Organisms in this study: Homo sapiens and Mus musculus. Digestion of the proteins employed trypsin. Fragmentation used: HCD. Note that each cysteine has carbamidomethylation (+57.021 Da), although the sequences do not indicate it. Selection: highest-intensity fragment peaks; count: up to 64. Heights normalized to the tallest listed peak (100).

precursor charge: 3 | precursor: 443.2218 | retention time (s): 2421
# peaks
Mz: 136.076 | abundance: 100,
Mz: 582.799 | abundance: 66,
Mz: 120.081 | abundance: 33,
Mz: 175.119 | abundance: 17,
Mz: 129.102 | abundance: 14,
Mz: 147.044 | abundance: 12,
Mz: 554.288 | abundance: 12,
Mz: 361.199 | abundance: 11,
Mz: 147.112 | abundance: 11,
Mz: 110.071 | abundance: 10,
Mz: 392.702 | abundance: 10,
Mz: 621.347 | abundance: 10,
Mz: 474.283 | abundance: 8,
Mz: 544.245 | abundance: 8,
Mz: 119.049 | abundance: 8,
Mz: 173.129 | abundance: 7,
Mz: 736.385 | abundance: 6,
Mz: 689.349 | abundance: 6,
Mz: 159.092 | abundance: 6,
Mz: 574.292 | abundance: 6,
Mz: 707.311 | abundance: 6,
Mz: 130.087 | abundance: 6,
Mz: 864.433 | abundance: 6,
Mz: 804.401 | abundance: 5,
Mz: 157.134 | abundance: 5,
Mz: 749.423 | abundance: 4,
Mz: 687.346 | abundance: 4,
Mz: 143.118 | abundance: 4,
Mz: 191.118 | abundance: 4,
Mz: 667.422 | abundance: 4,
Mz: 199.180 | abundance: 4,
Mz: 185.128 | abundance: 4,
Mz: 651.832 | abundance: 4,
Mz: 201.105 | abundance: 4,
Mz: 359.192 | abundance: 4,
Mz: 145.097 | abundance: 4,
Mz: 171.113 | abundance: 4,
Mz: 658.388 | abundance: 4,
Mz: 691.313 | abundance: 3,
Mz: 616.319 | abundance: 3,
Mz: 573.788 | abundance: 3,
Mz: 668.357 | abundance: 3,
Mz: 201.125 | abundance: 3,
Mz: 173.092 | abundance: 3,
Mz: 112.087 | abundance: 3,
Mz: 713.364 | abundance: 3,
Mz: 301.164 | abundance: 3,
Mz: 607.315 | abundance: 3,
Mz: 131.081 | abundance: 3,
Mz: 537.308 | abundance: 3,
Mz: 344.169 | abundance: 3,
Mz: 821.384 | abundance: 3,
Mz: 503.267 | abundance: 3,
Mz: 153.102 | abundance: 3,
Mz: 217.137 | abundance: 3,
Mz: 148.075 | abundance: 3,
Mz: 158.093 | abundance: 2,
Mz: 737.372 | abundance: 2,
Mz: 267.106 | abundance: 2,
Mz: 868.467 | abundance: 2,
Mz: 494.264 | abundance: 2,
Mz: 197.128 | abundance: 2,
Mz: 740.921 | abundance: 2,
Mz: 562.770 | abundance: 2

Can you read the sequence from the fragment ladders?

The neutral mass calculated from the precursor m/z 443.2218 and charge 3+ is 1326.644 Da.

Stepping through the y ions from the C-terminus, beginning from water plus a proton (19.018):
y1 175.119: +156.101 = R
y2 361.199: +186.080 = W
y3 474.283: +113.084 = L/I
y4 621.347: +147.064 = F
y5 736.385: +115.038 = D
y6 864.433: +128.048 = Q
Gap from the last y ion to MH+: 463.22 = a gap that this step does not resolve

Together the steps give [gap 463.22]QDFLWR, with each open stretch written as its mass. Any L could be I.

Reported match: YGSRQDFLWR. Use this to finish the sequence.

463.22: YGSR, 463.218 by calculation
The peptide's calculated mass is 1326.647 Da.

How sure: high, 99%
Fragment annotation: immonium R-NH3 = 112.087 | immonium F = 120.081 | immonium Y = 136.076 | y1-NH3 = 158.093 | immonium W = 159.092 | y1 = 175.119 | internal GSR = 301.164 | y2-NH3 = 344.169 | y2 = 361.199 | y3 = 474.283 | y8^2 = 554.288 | y9-H2O^2 = 573.788 | y9-NH3^2 = 574.292 | y9^2 = 582.799 | y4 = 621.347 | b6 = 707.311 | y5 = 736.385 | y6 = 864.433